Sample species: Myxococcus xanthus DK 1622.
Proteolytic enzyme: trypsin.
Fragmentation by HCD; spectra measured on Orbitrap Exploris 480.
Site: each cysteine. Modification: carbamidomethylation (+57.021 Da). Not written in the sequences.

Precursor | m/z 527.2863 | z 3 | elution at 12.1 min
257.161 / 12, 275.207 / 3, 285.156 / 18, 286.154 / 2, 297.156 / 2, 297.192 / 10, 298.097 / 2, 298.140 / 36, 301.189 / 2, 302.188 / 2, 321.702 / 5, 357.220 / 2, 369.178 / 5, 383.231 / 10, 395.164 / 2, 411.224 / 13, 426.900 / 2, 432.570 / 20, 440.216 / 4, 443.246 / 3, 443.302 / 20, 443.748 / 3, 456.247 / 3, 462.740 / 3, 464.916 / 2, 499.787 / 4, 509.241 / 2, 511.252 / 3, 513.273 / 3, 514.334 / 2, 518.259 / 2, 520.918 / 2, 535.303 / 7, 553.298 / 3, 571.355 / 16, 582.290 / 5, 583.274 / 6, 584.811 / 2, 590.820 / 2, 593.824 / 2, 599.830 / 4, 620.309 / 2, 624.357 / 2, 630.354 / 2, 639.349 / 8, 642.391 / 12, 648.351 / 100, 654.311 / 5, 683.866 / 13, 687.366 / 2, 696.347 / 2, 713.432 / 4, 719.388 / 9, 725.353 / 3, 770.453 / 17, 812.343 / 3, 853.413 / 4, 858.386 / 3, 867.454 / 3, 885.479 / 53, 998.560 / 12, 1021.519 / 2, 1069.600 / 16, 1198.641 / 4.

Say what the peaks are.
y2+ +KK	275.21
y4+ +PA	443.30
y5+ +A	514.33
y6+ +G	571.36
y7+ +A	642.39
y7++	321.70
y8+ +A	713.43
y8++	357.22
y9+ +G	770.45
y10+ +N[+0.9840]	885.48
y10++	443.25
y11+ +I	998.56
y11++	499.79
y12+ +A	1069.60
y12++	535.30
y13+ +E	1198.64
y13++	599.83
y14++ +P	648.35
y15++ +A	683.87
y15+++	456.25
y16++ +A	719.39
b4+	285.16
b6+ +PE	511.25
b7+ +A	582.29
y13-H2O++	590.82
y14-H2O++	639.35
a4+	257.16
internal AGAP	297.16
internal PAK	297.19
internal APE	298.14
internal AAPE	369.18
internal PEAI	411.22
internal PEAIN[+0.9840]G	583.27
y10++ isotope	443.75

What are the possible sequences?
{"AAAAPEAIN[+0.9840]GAAGAPAKK": "99%"}